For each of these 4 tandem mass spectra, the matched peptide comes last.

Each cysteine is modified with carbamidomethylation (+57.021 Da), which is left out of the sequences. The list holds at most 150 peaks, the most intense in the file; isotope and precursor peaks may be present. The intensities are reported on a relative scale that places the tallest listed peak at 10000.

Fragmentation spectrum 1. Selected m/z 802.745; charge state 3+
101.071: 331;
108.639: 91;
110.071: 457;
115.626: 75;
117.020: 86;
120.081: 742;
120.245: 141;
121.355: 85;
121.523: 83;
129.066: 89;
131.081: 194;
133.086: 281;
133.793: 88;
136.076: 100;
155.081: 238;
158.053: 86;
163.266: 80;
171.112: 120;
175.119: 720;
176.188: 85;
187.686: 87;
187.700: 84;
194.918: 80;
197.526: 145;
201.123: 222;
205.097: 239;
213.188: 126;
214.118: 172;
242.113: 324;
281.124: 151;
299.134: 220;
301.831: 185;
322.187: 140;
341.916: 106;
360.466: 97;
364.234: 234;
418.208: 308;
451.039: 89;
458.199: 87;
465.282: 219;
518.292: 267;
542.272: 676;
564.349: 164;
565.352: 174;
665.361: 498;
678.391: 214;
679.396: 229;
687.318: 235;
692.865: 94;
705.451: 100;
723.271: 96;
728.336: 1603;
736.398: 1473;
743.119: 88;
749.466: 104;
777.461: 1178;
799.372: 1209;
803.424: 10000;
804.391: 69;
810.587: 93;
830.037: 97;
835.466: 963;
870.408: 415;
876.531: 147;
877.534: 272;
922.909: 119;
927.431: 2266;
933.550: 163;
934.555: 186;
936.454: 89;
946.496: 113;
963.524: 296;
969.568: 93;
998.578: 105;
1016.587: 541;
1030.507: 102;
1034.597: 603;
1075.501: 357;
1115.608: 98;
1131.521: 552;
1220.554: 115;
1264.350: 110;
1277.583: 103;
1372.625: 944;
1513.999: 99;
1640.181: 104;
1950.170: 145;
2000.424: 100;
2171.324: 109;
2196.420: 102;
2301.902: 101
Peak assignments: [(175.119, "y1"), (322.187, "y2"), (542.272, "y4"), (728.336, "y6"), (799.372, "y7"), (870.408, "y8"), (927.431, "y9"), (1131.521, "y11"), (1372.625, "y14"), (364.234, "b3"), (465.282, "b4"), (564.349, "b5"), (678.391, "b6"), (777.461, "b7"), (876.531, "b8"), (933.550, "b9"), (1034.597, "b10"), (1016.587, "b10-H2O"), (749.466, "a7"), (101.071, "GA-CO internal"), (129.066, "GA internal"), (155.081, "PG internal"), (201.123, "TV internal"), (205.097, "GF internal"), (214.118, "VN internal"), (242.113, "PGS internal"), (299.134, "PGSG internal"), (110.071, "imm. H"), (120.081, "imm. F"), (136.076, "imm. Y"), (934.555, "b9 isotope")]
Top hit: LLHTVNVVGTPGSGFGAAGEGYFR - very high
Theoretical neutral mass: 2405.2128 Da; Cleavages seen: 16 of 23; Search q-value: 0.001; Taxon: Synechocystis sp.

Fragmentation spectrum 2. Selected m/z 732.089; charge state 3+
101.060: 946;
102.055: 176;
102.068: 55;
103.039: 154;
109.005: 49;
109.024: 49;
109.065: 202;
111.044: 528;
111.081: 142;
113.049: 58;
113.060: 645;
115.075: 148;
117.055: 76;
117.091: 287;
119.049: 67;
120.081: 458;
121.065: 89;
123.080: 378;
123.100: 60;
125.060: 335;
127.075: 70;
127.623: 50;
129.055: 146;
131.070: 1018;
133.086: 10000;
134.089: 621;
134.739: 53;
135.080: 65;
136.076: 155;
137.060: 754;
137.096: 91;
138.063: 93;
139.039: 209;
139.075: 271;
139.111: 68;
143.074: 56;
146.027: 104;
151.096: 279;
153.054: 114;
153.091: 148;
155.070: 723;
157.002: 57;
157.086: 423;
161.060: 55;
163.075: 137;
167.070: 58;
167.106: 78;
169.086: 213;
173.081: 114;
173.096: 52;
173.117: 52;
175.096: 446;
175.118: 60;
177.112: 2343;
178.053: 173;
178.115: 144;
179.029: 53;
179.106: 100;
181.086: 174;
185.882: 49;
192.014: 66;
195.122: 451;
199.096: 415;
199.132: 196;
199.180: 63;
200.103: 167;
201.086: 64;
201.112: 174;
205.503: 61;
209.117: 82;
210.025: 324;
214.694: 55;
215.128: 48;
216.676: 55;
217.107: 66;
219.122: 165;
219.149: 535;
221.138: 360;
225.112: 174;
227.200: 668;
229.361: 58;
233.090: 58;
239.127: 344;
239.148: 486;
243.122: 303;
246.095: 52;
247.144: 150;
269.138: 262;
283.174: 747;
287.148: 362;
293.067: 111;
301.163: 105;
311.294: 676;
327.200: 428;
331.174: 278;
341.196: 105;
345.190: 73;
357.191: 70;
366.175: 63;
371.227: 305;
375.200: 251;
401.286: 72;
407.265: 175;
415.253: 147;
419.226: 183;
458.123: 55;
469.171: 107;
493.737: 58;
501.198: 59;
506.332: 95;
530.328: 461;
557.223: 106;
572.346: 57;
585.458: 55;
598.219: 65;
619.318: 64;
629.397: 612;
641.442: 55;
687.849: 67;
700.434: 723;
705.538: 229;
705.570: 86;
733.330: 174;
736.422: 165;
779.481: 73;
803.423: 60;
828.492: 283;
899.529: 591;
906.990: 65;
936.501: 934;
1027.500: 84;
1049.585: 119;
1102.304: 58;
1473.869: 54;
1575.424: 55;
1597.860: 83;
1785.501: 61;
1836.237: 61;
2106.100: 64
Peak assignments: [(175.118, "y1"), (401.286, "y3"), (530.328, "y4"), (629.397, "y5"), (700.434, "y6"), (828.492, "y7"), (899.529, "y8"), (247.144, "b2"), (219.149, "a2"), (102.055, "imm. E"), (120.081, "imm. F")]
Top hit: FVPPLVVTEAEIAQAVEILR - high
Theoretical neutral mass: 2193.2409 Da; Cleavages seen: 8 of 19; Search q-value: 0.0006; Taxon: Synechocystis sp.

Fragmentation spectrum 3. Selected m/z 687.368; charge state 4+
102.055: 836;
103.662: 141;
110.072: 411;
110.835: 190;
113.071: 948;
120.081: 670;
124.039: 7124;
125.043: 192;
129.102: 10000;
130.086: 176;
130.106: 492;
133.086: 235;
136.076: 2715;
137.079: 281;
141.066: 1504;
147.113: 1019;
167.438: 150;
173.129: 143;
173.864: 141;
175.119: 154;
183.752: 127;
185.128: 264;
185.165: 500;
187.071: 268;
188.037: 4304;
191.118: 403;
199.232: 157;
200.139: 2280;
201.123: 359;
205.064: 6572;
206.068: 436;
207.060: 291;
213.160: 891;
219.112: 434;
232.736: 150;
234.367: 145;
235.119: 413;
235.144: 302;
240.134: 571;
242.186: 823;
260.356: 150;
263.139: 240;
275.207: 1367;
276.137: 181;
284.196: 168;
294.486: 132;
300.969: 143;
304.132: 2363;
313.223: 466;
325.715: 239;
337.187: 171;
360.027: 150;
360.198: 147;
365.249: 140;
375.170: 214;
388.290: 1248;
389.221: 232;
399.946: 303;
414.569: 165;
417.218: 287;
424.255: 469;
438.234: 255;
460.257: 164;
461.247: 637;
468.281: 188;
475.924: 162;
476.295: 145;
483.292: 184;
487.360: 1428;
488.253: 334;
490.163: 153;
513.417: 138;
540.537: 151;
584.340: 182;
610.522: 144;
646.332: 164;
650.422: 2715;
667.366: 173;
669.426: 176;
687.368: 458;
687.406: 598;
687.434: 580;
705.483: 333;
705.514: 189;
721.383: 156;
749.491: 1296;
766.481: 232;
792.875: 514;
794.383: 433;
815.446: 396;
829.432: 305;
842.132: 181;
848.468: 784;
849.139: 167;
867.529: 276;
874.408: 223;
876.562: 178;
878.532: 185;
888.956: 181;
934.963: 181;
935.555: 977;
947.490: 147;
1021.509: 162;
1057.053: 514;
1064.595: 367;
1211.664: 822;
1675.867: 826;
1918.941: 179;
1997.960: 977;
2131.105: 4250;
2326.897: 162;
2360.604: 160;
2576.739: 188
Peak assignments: [(147.113, "y1"), (275.207, "y2"), (388.290, "y3"), (487.360, "y4"), (650.422, "y5"), (325.715, "y5²⁺"), (749.491, "y6"), (878.532, "y7"), (935.555, "y8"), (468.281, "y8²⁺"), (1064.595, "y9"), (1211.664, "y10"), (721.383, "y12²⁺"), (1675.867, "y14"), (888.956, "y15²⁺"), (2131.105, "y19"), (205.064, "b2"), (304.132, "b3"), (417.218, "b4"), (488.253, "b5"), (934.963, "b18²⁺"), (1997.960, "b19"), (129.102, "y1-H2O"), (130.086, "y1-NH3"), (829.432, "y14-H2O²⁺"), (1057.053, "y19-H2O²⁺"), (141.066, "b2-CH4SO"), (240.134, "b3-CH4SO"), (424.255, "b5-CH4SO"), (276.137, "a3"), (389.221, "a4"), (460.257, "a5"), (687.368, "prec⁴⁺"), (173.129, "SI-CO internal"), (185.128, "LA internal"), (185.165, "VL-CO internal"), (187.071, "EG internal"), (200.139, "AK internal"), (201.123, "SI internal"), (213.160, "VL internal"), (235.119, "PH internal"), (235.144, "VY-CO internal"), (242.186, "LK internal"), (263.139, "VY internal"), (284.196, "VLA internal"), (313.223, "LAK internal"), (102.055, "imm. E"), (110.072, "imm. H"), (120.081, "imm. F"), (136.076, "imm. Y"), (130.106, "y1-H2O isotope"), (137.079, "imm. Y isotope"), (206.068, "b2 isotope")]
Top hit: GM[Oxidation]VLAKPGSITPHTEFEGEVYVLKK - very high
Theoretical neutral mass: 2745.4411 Da; Cleavages seen: 18 of 24; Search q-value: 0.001; Taxon: Synechocystis sp.

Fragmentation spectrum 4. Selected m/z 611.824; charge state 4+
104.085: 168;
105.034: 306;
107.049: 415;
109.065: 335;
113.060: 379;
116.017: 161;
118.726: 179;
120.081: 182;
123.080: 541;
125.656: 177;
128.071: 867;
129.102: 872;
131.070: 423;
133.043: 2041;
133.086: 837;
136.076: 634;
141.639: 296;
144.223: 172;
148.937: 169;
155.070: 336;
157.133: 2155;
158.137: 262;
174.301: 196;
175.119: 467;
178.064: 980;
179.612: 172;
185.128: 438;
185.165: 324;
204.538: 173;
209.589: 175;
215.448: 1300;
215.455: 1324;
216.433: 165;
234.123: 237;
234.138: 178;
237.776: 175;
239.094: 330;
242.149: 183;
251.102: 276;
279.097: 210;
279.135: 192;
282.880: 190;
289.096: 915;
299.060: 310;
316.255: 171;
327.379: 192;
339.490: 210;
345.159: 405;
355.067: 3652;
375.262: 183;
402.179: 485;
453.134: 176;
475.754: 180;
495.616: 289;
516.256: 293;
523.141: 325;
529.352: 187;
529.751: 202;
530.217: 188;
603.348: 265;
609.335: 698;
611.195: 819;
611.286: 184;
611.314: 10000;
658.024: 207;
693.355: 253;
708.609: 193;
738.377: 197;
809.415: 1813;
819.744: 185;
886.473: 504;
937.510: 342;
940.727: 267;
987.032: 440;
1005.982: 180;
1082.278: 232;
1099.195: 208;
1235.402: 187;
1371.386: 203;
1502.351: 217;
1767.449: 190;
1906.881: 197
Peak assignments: [(175.119, "y1"), (609.335, "y5"), (738.377, "y6"), (809.415, "y7"), (937.510, "y8"), (886.473, "y15²⁺"), (658.024, "y17³⁺"), (185.128, "b2"), (345.159, "b3"), (157.133, "a2"), (402.179, "LCQ internal"), (133.043, "imm. C(cam)"), (136.076, "imm. Y"), (158.137, "a2 isotope")]
Top hit: ALCQLSPENRQPLKAEGYLTR - high
Theoretical neutral mass: 2443.2642 Da; Cleavages seen: 9 of 20; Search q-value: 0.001; Taxon: Synechocystis sp.

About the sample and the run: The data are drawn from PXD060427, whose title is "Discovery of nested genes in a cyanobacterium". Source organism: Synechocystis sp. PCC 6803. The study combined ribosome profiling and deep proteomics to identify nested genes in the cyanobacterium Synechocystis sp. PCC 6803. FLAG-tagged proteins, including nested-gene products and their host-gene products, with sfGFP-FLAG as control, were expressed from a rhamnose-inducible plasmid and subjected to anti-FLAG co-immunoprecipitation in triplicate. Digestion of the proteins employed trypsin. The instrument in this experiment was Q Exactive HF. Multiply charged fragments may be listed at their singly charged m/z, since the data were charge-deconvoluted.